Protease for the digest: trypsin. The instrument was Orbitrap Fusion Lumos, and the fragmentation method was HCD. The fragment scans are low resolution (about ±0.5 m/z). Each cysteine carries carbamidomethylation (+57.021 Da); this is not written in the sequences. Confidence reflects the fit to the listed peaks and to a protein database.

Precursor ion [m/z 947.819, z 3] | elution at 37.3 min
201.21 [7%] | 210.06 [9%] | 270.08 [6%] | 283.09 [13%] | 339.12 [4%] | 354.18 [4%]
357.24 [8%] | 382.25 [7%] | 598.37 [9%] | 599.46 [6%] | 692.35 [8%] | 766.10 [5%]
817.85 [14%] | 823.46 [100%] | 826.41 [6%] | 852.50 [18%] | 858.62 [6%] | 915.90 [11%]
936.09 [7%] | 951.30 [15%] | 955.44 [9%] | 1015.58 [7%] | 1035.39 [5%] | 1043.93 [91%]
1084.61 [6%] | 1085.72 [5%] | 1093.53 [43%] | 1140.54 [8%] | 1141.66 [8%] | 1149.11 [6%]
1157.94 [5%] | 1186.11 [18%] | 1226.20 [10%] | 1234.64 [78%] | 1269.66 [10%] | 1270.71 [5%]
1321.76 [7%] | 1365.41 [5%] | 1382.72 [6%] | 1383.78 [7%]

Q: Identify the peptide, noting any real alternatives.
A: ISSSPGQVGQANGYILEGKELDFYLR (99%)

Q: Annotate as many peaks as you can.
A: 201.21 b2; 598.37 y4; 823.46 y22^3; 826.41 y6; 852.50 y23^3; 858.62 y14^2; 915.90 y15^2; 951.30 y16^2; 955.44 y7; 1043.93 y18^2; 1093.53 y19^2; 1140.54 y9; 1269.66 y10; 1270.71 y10 M+1; 1382.72 y11; 1383.78 y11 M+1

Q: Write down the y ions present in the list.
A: y4, y6, y7, y9, y10, y11, y14, y15, y16, y18, y19, y22 and y23.

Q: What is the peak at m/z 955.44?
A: The annotation at m/z 955.44 is y7, which stands for the last 7 residues (ELDFYLR), charge 1+.